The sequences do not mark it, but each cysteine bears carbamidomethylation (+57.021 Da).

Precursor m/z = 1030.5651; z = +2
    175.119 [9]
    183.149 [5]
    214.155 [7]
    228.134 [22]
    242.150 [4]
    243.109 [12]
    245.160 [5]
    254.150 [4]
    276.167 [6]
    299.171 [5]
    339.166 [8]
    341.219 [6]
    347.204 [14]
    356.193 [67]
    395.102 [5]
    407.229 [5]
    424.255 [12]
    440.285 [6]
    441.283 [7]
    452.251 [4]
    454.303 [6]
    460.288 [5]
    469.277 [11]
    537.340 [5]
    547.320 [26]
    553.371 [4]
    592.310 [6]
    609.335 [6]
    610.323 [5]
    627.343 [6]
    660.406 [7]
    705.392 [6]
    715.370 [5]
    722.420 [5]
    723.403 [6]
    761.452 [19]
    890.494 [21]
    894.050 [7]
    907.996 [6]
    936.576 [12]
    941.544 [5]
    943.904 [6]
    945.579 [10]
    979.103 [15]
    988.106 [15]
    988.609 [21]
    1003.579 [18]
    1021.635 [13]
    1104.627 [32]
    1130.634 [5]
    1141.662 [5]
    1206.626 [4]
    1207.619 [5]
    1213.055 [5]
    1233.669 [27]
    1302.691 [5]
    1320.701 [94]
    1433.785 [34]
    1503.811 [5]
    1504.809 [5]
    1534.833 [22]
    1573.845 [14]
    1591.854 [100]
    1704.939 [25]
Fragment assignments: 175.119 is y_1 | 214.155 is int. QI-CO | 228.134 is b_2 | 242.150 is int. QI | 243.109 is int. NQ | 276.167 is y_2 | 299.171 is int. QIG | 339.166 is b_3-NH3 | 347.204 is y_3 | 356.193 is b_3 | 441.283 is a_4 | 452.251 is b_4-NH3 | 460.288 is y_4 | 469.277 is b_4 | 547.320 is y_5 | 609.335 is b_6-H2O | 610.323 is b_6-NH3 | 627.343 is b_6 | 660.406 is y_6 | 722.420 is b_7-H2O | 723.403 is b_7-NH3 | 761.452 is y_7 | 890.494 is y_8 | 907.996 is y_17-H2O++ | 1003.579 is y_9 | 1104.627 is y_10 | 1233.669 is y_11 | 1302.691 is y_12-H2O | 1320.701 is y_12 | 1433.785 is y_13 | 1534.833 is y_14 | 1573.845 is y_15-H2O | 1591.854 is y_15 | 1704.939 is y_16
First choice: LNQIGTLSETLETISLATR
Match probability: 99%
Other possibilities: none in contention
Molecular formula: C88H154N24O32; Matched intensity: 75%; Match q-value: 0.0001; Protein: Enolase (eno, P77972); Species: Synechocystis sp.; Precursor neutral mass: 2059.116 Da; Residues the ladder does not order: L1-N2

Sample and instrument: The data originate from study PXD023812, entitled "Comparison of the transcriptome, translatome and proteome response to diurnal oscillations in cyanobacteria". This sample is of Synechocystis sp. PCC 6803 substr. GT-I origin. Recorded for this sample: strain: PCC 6803 substrain GT-I; material: cells; medium: BG-11; setting: turbidostat photobioreactor, artificial day-night light regime, 7% CO2. enzyme=trypsin. The mass spectrometer used was Q Exactive HF, with HCD as the fragmentation method.